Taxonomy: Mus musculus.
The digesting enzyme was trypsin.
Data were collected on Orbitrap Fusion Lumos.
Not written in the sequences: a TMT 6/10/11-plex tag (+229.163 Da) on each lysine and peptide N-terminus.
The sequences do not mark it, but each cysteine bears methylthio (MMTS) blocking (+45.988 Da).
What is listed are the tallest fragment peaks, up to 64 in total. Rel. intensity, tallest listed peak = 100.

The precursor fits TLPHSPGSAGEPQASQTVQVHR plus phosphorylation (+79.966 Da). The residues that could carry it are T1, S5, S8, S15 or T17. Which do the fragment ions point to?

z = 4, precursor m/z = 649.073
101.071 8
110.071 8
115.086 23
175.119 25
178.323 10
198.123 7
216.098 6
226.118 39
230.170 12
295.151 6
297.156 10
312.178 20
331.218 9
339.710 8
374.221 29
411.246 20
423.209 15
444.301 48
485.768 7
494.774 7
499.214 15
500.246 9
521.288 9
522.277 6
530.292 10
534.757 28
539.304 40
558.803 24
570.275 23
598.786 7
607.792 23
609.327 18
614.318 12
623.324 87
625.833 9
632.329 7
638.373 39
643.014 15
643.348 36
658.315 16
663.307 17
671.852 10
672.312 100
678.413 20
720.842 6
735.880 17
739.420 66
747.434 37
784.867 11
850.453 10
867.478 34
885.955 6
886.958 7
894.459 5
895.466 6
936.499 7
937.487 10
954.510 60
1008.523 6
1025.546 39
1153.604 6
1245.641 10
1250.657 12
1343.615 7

Assigned site S5: TLPHS[+79.9663]PGSAGEPQASQTVQVHR. What is seen for b5^2 at 423.209 and b7^2 at 500.246 fits S5 and does not fit S8. The ion evidence from b1 at 331.218, b2 at 444.301 and b4 at 678.413 matches a modified S5 and not a modification on T1. Putting the modification on S5 matches b11^2 at 672.312, y8 at 954.510 and y9 at 1025.546; putting it on S15 does not.

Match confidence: 99%
Peak assignments: 101.071 = immonium Q, 110.071 = immonium H, 175.119 = y1, 198.123 = int. PQ-CO, 216.098 = int. SQ, 226.118 = int. PQ, 230.170 = whole tag, 295.151 = y2-NH3, 297.156 = int. PQA, 312.178 = y2, 331.218 = b1, 339.710 = b4^2, 374.221 = b5-H3PO4^2, 411.246 = y3, 423.209 = b5^2, 444.301 = b2, 494.774 = b8-H3PO4^2, 499.214 = int. PGSAGE, 500.246 = b7^2, 522.277 = y4-NH3, 530.292 = b9-H3PO4^2, 534.757 = b8-H2O^2, 539.304 = y4, 558.803 = b10-H3PO4^2, 570.275 = b9-H2O^2, 598.786 = b10-H2O^2, 607.792 = b10^2, 623.324 = b11-H3PO4^2, 625.833 = y11^2, 638.373 = y5, 663.307 = b11-H2O^2, 671.852 = b12-H3PO4^2, 672.312 = b11^2, 678.413 = b4, 720.842 = b12^2, 735.880 = b13-H3PO4^2, 739.420 = y6, 747.434 = b5-H3PO4, 784.867 = b13^2, 850.453 = y7-NH3, 867.478 = y7, 936.499 = y8-H2O, 937.487 = y8-NH3, 954.510 = y8, 1008.523 = y9-NH3, 1025.546 = y9, 1153.604 = y10, 1245.641 = b11-H3PO4, 1250.657 = y11, 1343.615 = b11